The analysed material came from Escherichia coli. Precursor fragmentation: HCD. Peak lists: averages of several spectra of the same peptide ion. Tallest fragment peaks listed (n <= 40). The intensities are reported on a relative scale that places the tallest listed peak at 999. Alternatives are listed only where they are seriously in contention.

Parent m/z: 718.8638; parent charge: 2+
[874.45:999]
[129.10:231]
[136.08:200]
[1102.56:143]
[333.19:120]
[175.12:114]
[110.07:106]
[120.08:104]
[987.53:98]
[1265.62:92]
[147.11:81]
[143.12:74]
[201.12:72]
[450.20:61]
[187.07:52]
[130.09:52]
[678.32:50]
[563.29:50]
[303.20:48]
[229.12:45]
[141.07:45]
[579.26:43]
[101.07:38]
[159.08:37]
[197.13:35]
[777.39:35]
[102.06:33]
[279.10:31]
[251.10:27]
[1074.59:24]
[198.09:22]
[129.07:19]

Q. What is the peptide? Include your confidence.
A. KY[+43.0058]DIPVVMDSAR (confidence 0.99)

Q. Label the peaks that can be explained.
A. 136.08 [immonium Y], 141.07 [internal-SA-H2O], 159.08 [internal-SA], 175.12 [y1], 197.13 [internal-PV], 201.12 [internal-DI-CO], 229.12 [internal-DI], 333.19 [y3], 450.20 [b3], 563.29 [b4], 579.26 [y5], 678.32 [y6], 777.39 [y7], 874.45 [y8], 987.53 [y9], 1102.56 [y10]

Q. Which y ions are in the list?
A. y1, y3, y5, y6, y7, y8, y9 and y10.

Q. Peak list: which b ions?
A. b3 and b4.

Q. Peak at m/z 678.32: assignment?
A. m/z 678.32 represents y6, namely the last 6 residues (VMDSAR), charge 1+.

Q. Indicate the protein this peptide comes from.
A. Tryptophanase (tnaA, P0A853), residues 219 to 230.